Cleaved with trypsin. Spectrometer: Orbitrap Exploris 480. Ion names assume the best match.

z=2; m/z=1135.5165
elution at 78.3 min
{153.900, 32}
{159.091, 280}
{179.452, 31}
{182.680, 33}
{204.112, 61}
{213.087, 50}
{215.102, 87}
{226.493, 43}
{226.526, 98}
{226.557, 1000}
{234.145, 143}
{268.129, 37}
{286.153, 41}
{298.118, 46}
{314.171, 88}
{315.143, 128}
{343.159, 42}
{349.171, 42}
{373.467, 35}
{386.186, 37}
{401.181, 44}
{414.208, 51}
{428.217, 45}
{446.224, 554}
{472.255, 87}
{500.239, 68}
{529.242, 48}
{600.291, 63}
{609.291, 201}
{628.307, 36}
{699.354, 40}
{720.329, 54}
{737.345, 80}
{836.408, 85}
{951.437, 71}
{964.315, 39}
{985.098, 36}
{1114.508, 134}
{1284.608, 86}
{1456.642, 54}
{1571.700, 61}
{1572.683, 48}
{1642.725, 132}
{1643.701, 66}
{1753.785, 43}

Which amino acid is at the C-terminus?
It is lysine (K).

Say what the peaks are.
234.145 = y2 +SK, 349.171 = y3 +D, 446.224 = y4 +P, 609.291 = y5 +Y, 737.345 = y6 +Q, 836.408 = y7 +V, 951.437 = y8 +D, 1114.508 = y9 +Y, 1284.608 = y11 +GI, 1456.642 = y13 +GD, 1571.700 = y14 +D, 1642.725 = y15 +A, 215.102 = b2 +VD, 314.171 = b3 +V, 628.307 = b5 +WQ, 699.354 = b6 +A, 428.217 = y4-H2O, 720.329 = y6-NH3, 213.087 = internal-PD, 286.153 = internal-VW, 315.143 = internal-WQ, 343.159 = internal-DVQ, 401.181 = internal-DVW, 529.242 = internal-DVWQ, 159.091 = imm W

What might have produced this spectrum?
#1 VDVWQADGDGIYDVQYPDSK (firm)

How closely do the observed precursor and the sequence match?
The m/z calculates to 1135.5160, so the error is +0.4 ppm.